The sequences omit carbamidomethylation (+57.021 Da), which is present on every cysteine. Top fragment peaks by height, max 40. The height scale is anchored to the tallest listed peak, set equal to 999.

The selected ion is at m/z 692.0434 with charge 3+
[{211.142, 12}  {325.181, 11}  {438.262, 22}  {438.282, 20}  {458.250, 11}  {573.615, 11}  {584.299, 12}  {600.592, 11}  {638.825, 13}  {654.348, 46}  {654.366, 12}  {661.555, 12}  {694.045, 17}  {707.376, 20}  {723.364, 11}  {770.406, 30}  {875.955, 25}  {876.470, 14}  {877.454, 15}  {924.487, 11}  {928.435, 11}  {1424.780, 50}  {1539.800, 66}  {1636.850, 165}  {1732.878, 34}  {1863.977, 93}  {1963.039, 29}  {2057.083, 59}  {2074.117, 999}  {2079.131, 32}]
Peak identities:
458.250 y3
1424.780 y12
1539.800 y13
770.406 y13 2+
1636.850 y14
875.955 y15 2+
1863.977 y16
654.348 y17 3+
211.142 b2
707.376 b7
638.825 b12 2+
1732.878 y15-H2O
2074.117 prec
Call: LPLNPN(deam)GRPNSDVLKPWR
P(correct): 85%
PTMs: deamidation on N6 | Molecular formula: C93H148N28O26 | Monoisotopic mass: 2073.1120 Da | Precursor error: -1.7 ppm | Share of listed intensity explained: 84% | Bond coverage: 9 of 17 | Taxon: Caulobacter vibrioides | Precursor neutral mass: 2073.108 Da

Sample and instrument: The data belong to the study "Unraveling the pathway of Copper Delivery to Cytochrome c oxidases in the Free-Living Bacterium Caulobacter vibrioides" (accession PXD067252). The sample was prepared from Caulobacter vibrioides NA1000. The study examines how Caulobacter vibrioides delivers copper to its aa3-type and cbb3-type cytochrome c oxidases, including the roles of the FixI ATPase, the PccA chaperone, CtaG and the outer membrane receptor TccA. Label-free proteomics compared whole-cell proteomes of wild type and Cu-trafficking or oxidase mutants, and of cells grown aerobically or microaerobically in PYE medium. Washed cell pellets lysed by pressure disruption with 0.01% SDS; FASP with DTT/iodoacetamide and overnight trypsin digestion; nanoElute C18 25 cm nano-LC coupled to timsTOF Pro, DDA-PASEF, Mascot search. Sample details: strain: NA1000; material: whole cells. Proteolysis was carried out with trypsin. The data come from timsTOF Pro.